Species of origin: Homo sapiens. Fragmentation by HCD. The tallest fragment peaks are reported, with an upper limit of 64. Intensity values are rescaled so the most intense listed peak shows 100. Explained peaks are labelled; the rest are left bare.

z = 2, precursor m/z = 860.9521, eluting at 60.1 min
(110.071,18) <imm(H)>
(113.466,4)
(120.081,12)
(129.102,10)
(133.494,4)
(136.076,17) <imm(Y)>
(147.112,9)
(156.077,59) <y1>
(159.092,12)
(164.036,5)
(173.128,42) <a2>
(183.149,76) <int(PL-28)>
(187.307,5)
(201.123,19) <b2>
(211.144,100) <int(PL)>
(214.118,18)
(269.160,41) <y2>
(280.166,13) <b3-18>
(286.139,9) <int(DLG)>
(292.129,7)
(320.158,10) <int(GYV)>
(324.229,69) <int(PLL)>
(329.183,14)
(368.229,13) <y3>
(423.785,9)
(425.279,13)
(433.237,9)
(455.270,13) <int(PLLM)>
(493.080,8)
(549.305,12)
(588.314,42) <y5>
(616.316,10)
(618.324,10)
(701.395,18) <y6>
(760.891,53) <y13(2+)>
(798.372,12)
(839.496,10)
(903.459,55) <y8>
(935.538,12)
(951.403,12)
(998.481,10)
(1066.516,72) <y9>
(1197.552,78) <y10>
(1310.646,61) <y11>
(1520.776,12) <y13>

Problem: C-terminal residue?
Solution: It is histidine (H).

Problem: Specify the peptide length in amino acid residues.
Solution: Number of residues: 15.

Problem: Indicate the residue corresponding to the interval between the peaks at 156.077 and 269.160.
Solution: Taking the difference yields 113.083, in agreement with leucine or isoleucine (L/I), residue mass 113.084.

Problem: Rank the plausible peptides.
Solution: VTPLLMYSDLGYVIH, 99%